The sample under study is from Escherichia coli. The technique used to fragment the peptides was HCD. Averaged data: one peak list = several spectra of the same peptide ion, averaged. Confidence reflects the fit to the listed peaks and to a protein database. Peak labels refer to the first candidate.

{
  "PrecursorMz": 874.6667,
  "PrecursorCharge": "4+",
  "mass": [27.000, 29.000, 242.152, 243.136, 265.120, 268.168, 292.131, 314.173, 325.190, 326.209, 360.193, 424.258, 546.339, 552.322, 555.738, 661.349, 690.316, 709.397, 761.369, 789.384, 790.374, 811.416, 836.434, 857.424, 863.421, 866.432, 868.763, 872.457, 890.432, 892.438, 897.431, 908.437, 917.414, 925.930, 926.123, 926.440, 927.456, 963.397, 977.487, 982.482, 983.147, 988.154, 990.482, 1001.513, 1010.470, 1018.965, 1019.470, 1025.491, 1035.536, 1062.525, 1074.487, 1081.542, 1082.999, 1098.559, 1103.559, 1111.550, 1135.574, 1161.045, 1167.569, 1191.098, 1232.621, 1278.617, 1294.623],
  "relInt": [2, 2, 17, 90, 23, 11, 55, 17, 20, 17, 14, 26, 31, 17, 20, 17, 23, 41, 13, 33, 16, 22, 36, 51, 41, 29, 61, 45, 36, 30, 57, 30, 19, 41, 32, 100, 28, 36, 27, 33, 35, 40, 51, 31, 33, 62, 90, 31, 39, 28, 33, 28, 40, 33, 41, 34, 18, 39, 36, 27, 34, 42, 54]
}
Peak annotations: y5 546.339 | y6 +Y 709.397 | y7 +Y 872.457 | y8 +Y 1035.536 | y10 +NE 1278.617 | y15^2 925.930 | y16^2 +W 1018.965 | y17^2 +Q 1082.999 | y19^2 +GV 1161.045 | y22^2 +PGI 1294.623 | y22^3 863.421 | y26^3 1001.513 | y30^3 1111.550 | b2 +YT 265.120 | b9 908.437 | b11 +PG 1062.525 | b13 +IG 1232.621 | y15-17^2 917.414 | y16-17^2 1010.470 | y17-17^2 1074.487 | b7-18 690.316 | b8-18 789.384 | b8-17 790.374 | b9-18 890.432 | int(PGI) 268.168 | int(PGIG) 325.190 | int(PGIGV) 424.258 | int(PGIGVQ) 552.322 | y16^2 13C 1019.470
Sequence: YTN[Deamidated]GGLTVTPGIGVQWNSENQNEYYYGVSRK (99%)
Formula: C155H227N41O52 | Monoisotopic mass: 3494.6379 Da | Backbone bonds with an ion: 15 of 30 | Protein match: MltA-interacting protein (mipA, P0A908) | Residues: 149-179 | Protein's organism: Escherichia coli